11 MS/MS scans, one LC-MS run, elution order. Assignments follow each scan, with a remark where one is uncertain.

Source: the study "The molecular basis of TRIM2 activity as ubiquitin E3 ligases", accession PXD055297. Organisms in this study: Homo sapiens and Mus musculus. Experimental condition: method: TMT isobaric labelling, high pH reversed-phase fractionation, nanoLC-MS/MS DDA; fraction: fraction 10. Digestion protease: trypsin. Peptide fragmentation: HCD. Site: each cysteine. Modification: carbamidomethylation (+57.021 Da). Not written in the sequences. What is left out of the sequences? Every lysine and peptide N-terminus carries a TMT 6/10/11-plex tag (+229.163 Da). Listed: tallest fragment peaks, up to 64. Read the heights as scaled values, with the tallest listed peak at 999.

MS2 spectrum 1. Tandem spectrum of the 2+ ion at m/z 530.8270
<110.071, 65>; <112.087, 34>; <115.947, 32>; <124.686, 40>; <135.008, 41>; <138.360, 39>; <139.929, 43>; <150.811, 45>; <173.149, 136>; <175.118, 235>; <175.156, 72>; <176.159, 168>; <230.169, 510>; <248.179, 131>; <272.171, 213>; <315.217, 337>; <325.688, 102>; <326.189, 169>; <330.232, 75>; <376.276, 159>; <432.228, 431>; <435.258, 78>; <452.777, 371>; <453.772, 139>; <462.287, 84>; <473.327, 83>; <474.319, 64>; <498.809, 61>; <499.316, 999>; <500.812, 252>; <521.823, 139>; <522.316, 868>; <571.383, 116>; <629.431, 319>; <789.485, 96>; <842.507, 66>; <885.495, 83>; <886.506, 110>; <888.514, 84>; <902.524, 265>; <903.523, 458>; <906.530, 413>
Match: not identified

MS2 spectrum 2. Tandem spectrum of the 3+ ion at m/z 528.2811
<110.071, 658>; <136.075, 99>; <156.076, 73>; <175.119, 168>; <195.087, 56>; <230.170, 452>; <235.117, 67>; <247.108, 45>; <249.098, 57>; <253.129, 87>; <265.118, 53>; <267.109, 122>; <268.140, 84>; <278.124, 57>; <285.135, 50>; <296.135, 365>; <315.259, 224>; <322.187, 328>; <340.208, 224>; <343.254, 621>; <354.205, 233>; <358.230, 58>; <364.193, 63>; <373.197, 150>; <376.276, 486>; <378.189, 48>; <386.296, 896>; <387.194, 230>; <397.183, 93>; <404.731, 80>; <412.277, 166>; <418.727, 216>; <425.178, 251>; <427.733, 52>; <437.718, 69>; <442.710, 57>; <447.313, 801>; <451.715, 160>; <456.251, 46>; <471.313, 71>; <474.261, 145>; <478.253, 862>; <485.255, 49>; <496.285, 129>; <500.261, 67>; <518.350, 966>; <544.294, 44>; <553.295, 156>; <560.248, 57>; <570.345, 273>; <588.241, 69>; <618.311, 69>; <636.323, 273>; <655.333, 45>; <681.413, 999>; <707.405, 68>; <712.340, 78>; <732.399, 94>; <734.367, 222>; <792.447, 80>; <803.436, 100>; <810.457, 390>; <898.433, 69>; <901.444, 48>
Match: no peptide assigned

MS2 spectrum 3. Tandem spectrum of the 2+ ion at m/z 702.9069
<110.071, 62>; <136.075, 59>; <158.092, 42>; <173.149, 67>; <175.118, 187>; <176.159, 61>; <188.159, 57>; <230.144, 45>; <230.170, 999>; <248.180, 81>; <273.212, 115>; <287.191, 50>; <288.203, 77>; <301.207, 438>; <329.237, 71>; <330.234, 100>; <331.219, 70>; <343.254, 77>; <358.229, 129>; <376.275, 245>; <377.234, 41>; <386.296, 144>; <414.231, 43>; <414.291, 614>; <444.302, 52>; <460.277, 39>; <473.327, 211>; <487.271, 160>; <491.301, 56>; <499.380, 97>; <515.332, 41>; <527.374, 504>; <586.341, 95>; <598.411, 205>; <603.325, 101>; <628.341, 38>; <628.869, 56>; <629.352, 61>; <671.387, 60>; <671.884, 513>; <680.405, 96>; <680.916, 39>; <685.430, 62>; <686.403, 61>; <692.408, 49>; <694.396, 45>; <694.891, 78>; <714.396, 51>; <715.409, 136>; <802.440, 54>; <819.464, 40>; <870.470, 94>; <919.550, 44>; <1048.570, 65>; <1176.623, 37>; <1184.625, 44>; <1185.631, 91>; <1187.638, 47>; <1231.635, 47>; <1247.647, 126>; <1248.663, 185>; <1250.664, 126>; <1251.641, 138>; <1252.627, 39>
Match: unassigned

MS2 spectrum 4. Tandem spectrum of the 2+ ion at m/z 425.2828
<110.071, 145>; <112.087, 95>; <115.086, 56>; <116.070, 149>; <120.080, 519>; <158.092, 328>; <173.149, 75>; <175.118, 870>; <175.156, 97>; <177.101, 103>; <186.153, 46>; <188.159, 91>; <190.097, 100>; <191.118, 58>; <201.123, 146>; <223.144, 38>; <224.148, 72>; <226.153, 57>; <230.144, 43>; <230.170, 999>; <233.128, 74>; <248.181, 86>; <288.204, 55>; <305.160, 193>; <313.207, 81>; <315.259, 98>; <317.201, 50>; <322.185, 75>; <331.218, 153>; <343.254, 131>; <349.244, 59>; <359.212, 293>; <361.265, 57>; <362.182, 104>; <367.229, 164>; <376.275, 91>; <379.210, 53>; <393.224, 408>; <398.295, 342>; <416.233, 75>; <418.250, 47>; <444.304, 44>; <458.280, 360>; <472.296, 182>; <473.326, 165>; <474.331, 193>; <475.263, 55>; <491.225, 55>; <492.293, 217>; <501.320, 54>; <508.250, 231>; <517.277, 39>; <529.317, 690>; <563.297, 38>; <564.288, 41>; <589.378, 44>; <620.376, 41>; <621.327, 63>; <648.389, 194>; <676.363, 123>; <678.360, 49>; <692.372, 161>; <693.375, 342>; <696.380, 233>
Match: unidentified

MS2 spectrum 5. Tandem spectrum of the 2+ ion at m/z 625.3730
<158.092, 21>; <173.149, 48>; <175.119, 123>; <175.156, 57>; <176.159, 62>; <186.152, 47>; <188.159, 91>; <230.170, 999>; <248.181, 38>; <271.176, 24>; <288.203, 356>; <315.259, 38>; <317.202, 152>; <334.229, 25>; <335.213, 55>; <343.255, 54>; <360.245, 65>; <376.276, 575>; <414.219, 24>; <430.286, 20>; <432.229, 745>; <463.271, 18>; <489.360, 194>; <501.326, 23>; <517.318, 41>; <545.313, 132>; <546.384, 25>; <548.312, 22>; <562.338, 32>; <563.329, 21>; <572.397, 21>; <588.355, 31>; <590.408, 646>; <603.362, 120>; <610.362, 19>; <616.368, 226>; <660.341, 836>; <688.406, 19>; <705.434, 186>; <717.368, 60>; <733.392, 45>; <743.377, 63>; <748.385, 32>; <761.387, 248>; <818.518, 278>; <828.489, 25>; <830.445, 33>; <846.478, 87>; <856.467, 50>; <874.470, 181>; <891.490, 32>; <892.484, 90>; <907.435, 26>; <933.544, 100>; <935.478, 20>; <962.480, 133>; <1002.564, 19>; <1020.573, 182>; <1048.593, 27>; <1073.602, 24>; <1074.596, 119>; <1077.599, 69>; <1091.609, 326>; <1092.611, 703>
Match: SDLDTLK, probable, 90%
Peak annotations: 376.276 = y1 | 489.360 = y2 | 590.408 = y3 | 705.434 = y4 | 818.518 = y5 | 933.544 = y6 | 317.202 = b1 | 432.229 = b2 | 545.313 = b3 | 660.341 = b4 | 761.387 = b5 | 874.470 = b6 | 572.397 = y3-H2O | 688.406 = y4-NH3 | 414.219 = b2-H2O | 743.377 = b5-H2O | 856.467 = b6-H2O | 517.318 = a3 | 733.392 = a5 | 846.478 = a6 | 616.368 = prec-H2O(2+) | 230.170 = whole tag

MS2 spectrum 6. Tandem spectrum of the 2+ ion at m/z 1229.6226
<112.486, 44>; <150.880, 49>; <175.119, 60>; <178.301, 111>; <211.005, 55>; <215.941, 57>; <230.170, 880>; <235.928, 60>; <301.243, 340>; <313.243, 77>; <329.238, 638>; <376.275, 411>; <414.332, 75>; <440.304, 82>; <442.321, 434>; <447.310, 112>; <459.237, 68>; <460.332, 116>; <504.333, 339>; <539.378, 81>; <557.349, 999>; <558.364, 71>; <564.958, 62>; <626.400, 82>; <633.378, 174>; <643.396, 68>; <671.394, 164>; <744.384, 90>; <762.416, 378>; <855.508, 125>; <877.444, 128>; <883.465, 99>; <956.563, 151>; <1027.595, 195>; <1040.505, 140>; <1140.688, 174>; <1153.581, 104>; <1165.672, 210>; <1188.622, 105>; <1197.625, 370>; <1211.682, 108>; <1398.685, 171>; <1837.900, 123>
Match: no peptide assigned

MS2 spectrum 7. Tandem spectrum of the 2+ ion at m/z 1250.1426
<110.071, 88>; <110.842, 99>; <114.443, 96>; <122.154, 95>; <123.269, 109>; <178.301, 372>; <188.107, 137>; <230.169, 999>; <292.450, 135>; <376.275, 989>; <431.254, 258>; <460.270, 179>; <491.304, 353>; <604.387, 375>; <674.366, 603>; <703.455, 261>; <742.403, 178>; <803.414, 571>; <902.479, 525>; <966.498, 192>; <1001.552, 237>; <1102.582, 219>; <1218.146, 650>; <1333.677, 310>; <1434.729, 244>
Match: M(ox)FVDEVVTGQECGVVLDK, probable, 90%
Peak annotations: 376.275 = y1 | 491.304 = y2 | 604.387 = y3 | 703.455 = y4 | 1434.729 = y11 | 1001.552 = y7-H2O | 674.366 = b4-CH4SO | 803.414 = b5-CH4SO | 902.479 = b6-CH4SO | 1218.146 = prec-CH4SO(2+) | 230.169 = whole tag

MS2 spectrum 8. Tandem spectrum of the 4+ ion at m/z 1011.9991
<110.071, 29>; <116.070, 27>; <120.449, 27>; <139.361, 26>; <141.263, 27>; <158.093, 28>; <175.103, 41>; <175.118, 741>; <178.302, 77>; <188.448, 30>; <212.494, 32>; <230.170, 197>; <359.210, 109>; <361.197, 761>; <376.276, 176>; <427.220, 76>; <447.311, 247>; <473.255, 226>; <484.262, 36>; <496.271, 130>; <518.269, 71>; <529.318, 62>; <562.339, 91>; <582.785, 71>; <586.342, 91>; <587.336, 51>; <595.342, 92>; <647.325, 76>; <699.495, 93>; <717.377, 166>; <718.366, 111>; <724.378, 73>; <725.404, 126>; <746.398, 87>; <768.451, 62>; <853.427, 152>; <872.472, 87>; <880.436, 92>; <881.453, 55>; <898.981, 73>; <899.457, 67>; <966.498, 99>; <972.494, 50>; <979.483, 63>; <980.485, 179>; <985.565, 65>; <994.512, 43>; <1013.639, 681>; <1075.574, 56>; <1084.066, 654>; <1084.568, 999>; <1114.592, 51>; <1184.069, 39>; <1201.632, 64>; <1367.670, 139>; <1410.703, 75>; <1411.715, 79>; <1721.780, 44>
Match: no reliable match

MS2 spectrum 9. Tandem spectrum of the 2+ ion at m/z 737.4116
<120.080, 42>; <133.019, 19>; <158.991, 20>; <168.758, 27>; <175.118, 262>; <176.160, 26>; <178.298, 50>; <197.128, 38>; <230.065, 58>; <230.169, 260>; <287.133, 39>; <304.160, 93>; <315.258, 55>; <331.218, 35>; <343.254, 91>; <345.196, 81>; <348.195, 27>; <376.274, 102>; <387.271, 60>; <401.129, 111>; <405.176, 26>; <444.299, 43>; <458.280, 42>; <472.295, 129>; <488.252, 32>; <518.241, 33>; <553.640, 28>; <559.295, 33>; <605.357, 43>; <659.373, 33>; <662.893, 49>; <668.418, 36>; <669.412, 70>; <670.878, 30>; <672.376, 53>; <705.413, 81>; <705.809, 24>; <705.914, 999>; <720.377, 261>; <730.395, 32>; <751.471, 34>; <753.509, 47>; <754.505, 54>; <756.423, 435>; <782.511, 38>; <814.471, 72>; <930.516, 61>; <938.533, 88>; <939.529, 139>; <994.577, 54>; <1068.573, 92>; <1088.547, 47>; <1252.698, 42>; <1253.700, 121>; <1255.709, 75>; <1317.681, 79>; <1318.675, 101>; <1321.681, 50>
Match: not identified

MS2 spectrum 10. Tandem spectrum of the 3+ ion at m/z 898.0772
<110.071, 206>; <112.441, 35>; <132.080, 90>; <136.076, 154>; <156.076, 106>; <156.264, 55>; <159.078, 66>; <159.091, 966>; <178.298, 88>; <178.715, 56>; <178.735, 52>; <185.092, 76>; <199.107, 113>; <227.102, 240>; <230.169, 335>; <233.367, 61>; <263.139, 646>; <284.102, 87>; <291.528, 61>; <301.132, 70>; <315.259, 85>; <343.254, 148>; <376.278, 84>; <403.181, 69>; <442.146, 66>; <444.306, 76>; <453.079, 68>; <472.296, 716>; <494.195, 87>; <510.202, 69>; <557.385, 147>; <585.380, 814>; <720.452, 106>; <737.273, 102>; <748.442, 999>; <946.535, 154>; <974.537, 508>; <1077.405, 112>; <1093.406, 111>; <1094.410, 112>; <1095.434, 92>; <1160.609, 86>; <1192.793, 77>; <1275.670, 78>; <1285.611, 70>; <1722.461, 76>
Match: unknown

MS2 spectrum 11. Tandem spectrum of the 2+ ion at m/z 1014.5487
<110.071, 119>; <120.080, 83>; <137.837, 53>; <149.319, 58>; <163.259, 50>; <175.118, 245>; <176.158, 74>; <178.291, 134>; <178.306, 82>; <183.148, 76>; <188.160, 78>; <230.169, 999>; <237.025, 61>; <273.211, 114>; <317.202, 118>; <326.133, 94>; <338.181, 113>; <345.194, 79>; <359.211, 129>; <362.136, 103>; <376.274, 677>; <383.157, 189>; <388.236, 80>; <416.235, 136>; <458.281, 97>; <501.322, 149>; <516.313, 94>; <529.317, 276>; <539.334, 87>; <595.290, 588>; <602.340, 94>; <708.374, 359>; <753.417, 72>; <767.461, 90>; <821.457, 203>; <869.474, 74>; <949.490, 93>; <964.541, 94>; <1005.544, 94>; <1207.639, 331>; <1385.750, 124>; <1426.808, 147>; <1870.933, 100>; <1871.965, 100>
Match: none found